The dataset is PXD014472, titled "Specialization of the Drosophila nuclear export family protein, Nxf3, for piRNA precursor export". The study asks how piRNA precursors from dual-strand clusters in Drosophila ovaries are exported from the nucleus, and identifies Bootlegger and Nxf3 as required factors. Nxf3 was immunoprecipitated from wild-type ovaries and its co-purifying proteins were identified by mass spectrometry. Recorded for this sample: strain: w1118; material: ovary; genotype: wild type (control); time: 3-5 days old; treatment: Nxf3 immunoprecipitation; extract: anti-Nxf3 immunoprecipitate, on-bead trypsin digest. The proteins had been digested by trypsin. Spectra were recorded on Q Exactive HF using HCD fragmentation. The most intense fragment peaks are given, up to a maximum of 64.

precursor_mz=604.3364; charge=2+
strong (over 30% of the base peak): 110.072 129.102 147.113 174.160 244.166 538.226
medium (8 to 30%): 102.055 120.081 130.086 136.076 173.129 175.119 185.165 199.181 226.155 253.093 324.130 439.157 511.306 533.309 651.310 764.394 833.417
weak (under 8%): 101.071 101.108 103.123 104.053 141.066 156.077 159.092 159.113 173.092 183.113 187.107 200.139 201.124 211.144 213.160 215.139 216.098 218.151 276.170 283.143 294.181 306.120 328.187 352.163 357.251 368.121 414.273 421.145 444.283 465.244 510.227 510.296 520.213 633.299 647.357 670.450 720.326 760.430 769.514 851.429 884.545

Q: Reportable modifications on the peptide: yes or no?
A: No reportable modification.

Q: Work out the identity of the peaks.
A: 101.11 immonium K, 110.07 immonium H, 129.10 y1-H2O, 130.09 y1-NH3, 147.11 y1, 173.13 int(IS-CO), 183.11 int(IS-H2O), 185.17 int(VI-CO), 201.12 int(IS), 211.14 int(LP), 213.16 int(VI), 226.16 y2-H2O, 244.17 y2, 253.09 int(DH), 306.12 b3-H2O, 324.13 b3, 328.19 int(DVI), 352.16 int(HDV), 357.25 y3, 368.12 int(DHD), 421.15 b4-H2O, 439.16 b4, 444.28 y4, 465.24 int(HDVI), 510.23 a5, 511.31 y9++, 520.21 b5-H2O, 538.23 b5, 633.30 b6-H2O, 651.31 b6, 670.45 y6, 764.39 b7, 769.51 y7, 833.42 b8-H2O, 851.43 b8, 884.55 y8

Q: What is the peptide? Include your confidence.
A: ADHDVIISLPK
Confidence in the match: high, 99%

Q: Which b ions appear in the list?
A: b3, b4, b5, b6, b7 and b8.